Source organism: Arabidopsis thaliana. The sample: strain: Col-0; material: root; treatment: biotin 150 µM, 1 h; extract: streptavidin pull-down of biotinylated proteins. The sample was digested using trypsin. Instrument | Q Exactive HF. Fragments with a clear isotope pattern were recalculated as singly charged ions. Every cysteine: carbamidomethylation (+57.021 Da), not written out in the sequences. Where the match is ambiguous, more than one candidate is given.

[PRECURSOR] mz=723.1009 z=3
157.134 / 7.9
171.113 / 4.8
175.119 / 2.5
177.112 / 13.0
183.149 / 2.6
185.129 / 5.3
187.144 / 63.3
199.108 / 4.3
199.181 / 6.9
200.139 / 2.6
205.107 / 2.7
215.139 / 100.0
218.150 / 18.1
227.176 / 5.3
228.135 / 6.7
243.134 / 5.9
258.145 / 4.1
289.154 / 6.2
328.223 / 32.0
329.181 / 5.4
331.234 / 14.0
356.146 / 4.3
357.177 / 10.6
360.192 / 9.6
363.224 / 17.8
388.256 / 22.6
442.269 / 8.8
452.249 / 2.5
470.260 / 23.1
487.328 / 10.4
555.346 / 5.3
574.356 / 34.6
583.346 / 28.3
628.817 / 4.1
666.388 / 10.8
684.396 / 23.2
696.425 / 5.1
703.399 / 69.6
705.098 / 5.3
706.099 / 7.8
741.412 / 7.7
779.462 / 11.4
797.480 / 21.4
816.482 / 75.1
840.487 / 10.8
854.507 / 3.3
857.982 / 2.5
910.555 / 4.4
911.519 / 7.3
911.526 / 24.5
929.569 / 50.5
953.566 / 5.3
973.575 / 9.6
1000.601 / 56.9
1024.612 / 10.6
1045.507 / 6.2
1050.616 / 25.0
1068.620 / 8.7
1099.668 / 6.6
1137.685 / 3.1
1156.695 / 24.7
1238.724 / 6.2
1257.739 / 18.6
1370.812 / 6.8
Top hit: TLLPTSALITGVAILESVGIAK
Posterior probability: 99%
PTMs: none
Elemental formula: C99H175N23O30
Monoisotopic mass: 2166.2875 Da
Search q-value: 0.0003
Neutral mass: 2166.281 Da
Identified fragments:
157.134	internal-AL-CO
171.113	internal-VA
185.129	internal-AL
187.144	a2
199.108	internal-PT
199.181	internal-LL-CO
200.139	y2-H2O
215.139	b2
218.150	y2
227.176	internal-LL
228.135	internal-GVA
243.134	internal-LE
258.145	internal-TGV
328.223	b3
329.181	internal-TGVA
331.234	y3
357.177	internal-PTSA
388.256	y4
470.260	internal-PTSAL
487.328	y5
574.356	y6
583.346	internal-PTSALI
666.388	b7-H2O
684.396	b7
703.399	y7
779.462	b8-H2O
797.480	b8
816.482	y8
910.555	b9
911.526	y19-H2O++
929.569	y9
1000.601	y10
1024.612	y21-H2O++
1050.616	b11-H2O
1068.620	b11
1099.668	y11
1156.695	y12
1238.724	b13
1257.739	y13
1370.812	y14